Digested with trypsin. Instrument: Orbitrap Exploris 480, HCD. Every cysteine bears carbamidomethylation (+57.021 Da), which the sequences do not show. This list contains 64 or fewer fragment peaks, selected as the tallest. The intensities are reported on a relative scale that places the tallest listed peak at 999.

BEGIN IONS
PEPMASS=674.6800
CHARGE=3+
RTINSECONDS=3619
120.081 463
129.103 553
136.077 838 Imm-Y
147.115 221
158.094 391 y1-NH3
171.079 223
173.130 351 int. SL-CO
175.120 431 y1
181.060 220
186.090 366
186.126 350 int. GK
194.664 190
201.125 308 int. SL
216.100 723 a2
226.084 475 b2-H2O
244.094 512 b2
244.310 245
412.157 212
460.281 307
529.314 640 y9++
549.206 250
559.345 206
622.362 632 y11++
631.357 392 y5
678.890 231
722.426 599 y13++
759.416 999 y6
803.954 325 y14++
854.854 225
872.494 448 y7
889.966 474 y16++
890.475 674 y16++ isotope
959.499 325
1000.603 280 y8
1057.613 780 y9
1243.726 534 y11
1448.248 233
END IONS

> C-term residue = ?
R (arginine).

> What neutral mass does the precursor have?
2021.018 Da; that is (m/z − 1.00728) times 3.

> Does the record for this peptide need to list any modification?
Negative.

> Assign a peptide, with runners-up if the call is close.
NEDGYSLSVGKIQQSLQR (near certain, 99%)

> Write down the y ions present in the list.
y1, y5, y6, y7, y8, y9, y11, y13, y14 and y16.

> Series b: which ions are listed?
b2.

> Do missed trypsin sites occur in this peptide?
Number missed: 1, directly after K11.

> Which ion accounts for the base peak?
Peak m/z 759.416 -> y6: the last 6 residues (QQSLQR), charge 1+.